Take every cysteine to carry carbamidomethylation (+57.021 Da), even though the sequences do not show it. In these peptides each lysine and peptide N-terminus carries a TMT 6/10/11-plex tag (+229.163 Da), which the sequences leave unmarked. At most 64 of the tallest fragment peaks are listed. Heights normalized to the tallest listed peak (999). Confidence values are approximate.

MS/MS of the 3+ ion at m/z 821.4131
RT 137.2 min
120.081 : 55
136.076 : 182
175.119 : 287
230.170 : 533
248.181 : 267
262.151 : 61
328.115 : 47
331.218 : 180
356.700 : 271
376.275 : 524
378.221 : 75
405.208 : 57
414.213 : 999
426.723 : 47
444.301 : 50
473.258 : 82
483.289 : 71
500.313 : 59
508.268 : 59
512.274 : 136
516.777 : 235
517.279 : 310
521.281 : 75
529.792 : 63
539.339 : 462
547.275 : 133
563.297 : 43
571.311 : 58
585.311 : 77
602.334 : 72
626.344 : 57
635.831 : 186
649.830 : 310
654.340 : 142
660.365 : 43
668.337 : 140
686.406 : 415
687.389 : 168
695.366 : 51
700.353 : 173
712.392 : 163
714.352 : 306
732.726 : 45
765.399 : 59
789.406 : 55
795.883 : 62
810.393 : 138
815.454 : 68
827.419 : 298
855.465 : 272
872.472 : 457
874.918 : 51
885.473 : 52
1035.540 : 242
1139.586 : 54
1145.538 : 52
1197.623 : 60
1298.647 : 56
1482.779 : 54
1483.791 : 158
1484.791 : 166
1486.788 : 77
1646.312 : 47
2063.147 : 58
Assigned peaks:
376.275  y1
539.339  y2
686.406  y3
815.454  y4
872.472  y5
1035.540  y6
500.313  b2
712.392  b4
356.700  b4 2+
827.419  b5
414.213  b5 2+
521.281  b7 2+
585.311  b8 2+
1298.647  b9
649.830  b9 2+
714.352  b10 2+
795.883  b11 2+
483.289  b2-NH3
695.366  b4-NH3
810.393  b5-NH3
405.208  b5-H2O 2+
512.274  b7-H2O 2+
328.115  PDD internal
120.081  imm F
136.076  imm Y
230.170  cleaved tag
Putative IDs:
1. RNPDDITQEEYGEFYK | very strong
Modified residues: only the fixed ones | Molecular formula: C104[13C]8H166N24[15N]2O36 | Monoisotopic mass: 2461.2167 Da | Mass error: +0.3 ppm | Backbone bonds with an ion: 12 of 15 | Organism: Homo sapiens | Observed mass: 2461.217 Da

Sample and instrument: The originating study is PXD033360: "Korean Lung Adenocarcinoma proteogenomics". Species of origin: Homo sapiens. Conditions of this sample: material: lung tissue; clinical group: never-smoker lung adenocarcinoma without EGFR or ALK alteration; extract: tryptic peptides, high-pH reversed-phase fraction, global proteome; fraction: 16. Peptides were produced with trypsin as the protease. The spectra come from Q Exactive, and fragmentation was by HCD.